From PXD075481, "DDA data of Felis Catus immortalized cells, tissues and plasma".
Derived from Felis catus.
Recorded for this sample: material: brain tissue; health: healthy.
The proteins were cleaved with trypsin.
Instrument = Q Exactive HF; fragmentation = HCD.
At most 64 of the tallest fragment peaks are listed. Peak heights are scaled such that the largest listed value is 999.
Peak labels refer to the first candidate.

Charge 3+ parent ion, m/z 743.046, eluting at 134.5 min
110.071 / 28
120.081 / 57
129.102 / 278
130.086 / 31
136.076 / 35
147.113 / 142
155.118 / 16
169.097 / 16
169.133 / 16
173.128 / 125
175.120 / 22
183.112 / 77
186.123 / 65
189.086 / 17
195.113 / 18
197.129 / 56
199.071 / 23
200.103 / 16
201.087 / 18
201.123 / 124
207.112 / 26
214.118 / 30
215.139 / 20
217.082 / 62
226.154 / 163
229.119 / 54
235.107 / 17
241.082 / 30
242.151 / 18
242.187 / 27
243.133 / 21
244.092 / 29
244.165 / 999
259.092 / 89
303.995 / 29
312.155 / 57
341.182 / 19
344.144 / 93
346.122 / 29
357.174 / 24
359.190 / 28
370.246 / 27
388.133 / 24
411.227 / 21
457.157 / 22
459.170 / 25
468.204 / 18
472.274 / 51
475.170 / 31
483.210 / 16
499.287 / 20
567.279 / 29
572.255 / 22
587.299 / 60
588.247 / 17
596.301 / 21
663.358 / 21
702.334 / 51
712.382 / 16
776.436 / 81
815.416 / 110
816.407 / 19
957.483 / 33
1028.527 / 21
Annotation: y1-H2O (129.102), y1-NH3 (130.086), y1 (147.113), a2 (173.128), b2-H2O (183.112), int NV-CO (186.123), int SE-CO (189.086), int SE-H2O (199.071), b2 (201.123), int NV (214.118), int EL-CO (215.139), int SE (217.082), y2-H2O (226.154), int LD (229.119), int EE-H2O (241.082), int QL (242.151), int LK (242.187), int EL (243.133), int EN (244.092), y2 (244.165), int EE (259.092), b3-H2O (312.155), y3-H2O (341.182), int LDD (344.144), int SEE (346.122), int LEN (357.174), y3 (359.190), int LKQ (370.246), int EEE (388.133), int DDLD (459.170), y4 (472.274), int ELKQ (499.287), y5 (587.299), b5 (588.247), y6 (702.334), y7 (815.416), b8 (957.483), y9 (1028.527)
Matches:
1) LSEEELKQLENVLDDLDPK | 0.99
Monoisotopic mass: 2226.1267 Da | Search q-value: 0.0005 | From protein: Tropomodulin 2 (NANS, A0ABI7ZPZ1) | Location: 24-42 | Species: Felis catus | Order taken from the database: L1-S2, L6-Q8, L9-E10, N11-V12